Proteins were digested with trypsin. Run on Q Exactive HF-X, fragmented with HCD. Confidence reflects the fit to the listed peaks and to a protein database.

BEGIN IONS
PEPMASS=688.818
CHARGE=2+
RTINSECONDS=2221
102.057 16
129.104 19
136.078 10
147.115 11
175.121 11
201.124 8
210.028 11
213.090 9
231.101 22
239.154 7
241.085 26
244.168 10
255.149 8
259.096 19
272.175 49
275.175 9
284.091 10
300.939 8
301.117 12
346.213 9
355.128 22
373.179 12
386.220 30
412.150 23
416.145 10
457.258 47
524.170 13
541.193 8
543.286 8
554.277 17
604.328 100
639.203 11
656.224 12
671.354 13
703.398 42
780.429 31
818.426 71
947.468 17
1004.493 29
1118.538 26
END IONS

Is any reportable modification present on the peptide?
Negative.

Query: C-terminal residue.
That is arginine (R).

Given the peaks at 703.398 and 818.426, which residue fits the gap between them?
The distance between the peaks is 115.028, which fits the residue mass of aspartate (D), 115.027.

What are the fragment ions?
{"604.328": "y5", "818.426": "y7", "272.175": "y2", "457.258": "y4", "703.398": "y6", "386.220": "y3", "1004.493": "y9", "1118.538": "y10", "241.085": "b2-H2O", "412.150": "b4-H2O", "231.101": "a2", "355.128": "b3-H2O", "259.096": "b2", "947.468": "y8", "102.057": "a1", "301.117": "ENG internal", "656.224": "b6-H2O", "175.121": "y1", "416.145": "NGED internal", "541.193": "b5-H2O", "255.149": "y2-NH3"}

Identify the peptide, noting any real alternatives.
EENGEDVFANPR (prob. 99%)

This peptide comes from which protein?
DNA ligase (ligA, A0A7Z8D0D8, Carnobacterium divergens), residues 190 to 201 (other genes whose proteins hold it: 1).

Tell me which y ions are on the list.
y1, y2, y3, y4, y5, y6, y7, y8, y9 and y10.